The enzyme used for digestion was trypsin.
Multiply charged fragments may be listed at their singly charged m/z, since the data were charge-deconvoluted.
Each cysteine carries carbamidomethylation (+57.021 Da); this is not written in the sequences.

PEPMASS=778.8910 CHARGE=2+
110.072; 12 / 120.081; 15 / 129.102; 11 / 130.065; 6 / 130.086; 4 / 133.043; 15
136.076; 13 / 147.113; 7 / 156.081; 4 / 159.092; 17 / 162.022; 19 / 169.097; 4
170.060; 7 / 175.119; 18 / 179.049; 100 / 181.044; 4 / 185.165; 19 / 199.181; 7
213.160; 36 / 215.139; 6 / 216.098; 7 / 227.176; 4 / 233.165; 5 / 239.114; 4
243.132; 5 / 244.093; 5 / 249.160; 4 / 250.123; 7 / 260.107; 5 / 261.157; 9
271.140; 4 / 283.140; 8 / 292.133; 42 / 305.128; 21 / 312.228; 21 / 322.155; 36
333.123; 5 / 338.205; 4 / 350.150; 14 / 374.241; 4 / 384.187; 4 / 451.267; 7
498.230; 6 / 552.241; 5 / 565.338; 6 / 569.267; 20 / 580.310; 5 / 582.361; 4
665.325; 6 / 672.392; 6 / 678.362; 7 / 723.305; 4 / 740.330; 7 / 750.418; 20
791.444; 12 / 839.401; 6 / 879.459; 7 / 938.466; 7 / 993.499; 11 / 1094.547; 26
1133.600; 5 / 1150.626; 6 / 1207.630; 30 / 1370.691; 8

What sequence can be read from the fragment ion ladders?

The neutral mass is 1555.767 Da for the 2+ precursor at m/z 778.8910.

Reading from the C-terminal end, the y series starts at water plus a proton (19.018):
y1 175.119: +156.101 = R
y3 451.267: +276.148 = a gap that could be L/I + Y
y4 580.310: +129.043 = E
y6 750.418: +170.108 = a gap that could be A + V, or G + L/I
y7 879.459: +129.041 = E
y8 993.499: +114.040 = N
y9 1094.547: +101.048 = T
y10 1207.630: +113.083 = L/I
y11 1370.691: +163.061 = Y
From the last y ion up to MH+: 186.08 = W

That gives WYLTNE{170.108}E{276.148}R; these steps do not settle the rest. Mass does not tell L from I, so L stands for either.

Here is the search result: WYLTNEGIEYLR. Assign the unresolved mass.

170.108: GI, 170.106 by calculation
276.148: YL, 276.147 by calculation
Whole peptide: calculated 1555.767 Da, measured 1555.767.

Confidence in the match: 99%
Ions assigned:
- 136.076: immonium Y
- 159.092: immonium W
- 175.119: y1
- 322.155: a2
- 350.150: b2
- 451.267: y3
- 580.310: y4
- 750.418: y6
- 879.459: y7
- 993.499: y8
- 1094.547: y9
- 1207.630: y10
- 1370.691: y11